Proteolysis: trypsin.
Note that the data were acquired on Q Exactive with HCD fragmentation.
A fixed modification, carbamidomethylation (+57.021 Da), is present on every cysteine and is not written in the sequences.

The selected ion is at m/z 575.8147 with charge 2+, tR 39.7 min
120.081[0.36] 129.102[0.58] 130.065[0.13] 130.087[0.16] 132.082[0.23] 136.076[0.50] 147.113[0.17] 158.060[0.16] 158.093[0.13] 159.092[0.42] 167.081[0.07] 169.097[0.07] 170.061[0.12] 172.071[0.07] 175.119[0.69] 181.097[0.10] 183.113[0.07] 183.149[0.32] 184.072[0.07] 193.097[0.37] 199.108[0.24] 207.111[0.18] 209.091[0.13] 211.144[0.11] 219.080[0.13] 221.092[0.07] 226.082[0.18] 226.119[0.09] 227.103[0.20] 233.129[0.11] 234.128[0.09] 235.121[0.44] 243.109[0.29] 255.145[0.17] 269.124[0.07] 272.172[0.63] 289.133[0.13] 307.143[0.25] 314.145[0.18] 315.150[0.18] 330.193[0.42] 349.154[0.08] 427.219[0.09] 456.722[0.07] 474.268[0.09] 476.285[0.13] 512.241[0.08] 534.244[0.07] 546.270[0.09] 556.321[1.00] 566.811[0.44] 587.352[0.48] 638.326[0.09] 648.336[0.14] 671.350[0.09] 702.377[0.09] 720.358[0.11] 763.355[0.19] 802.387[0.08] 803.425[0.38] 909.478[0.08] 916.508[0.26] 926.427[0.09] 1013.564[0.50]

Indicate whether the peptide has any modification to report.
No, none.

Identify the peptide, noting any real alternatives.
HPLTDIGIER
Est. probability: 99%
Next best: none

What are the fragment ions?
158.093 = y(1)-NH3 | 175.119 = y(1) | 235.121 = b(2) | 330.193 = b(3)-H2O | 427.219 = int PLTD | 474.268 = y(4) | 546.270 = b(5)-H2O | 566.811 = parent-H2O++ | 587.352 = y(5) | 702.377 = y(6) | 803.425 = y(7) | 916.508 = y(8) | 1013.564 = y(9)

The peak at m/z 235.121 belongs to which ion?
Peak at m/z 235.121, assigned b(2): the first 2 residues (HP), charge 1+.

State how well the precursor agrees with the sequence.
Since the calculated m/z is 575.8144, the error works out to +0.5 ppm.

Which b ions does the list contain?
b2.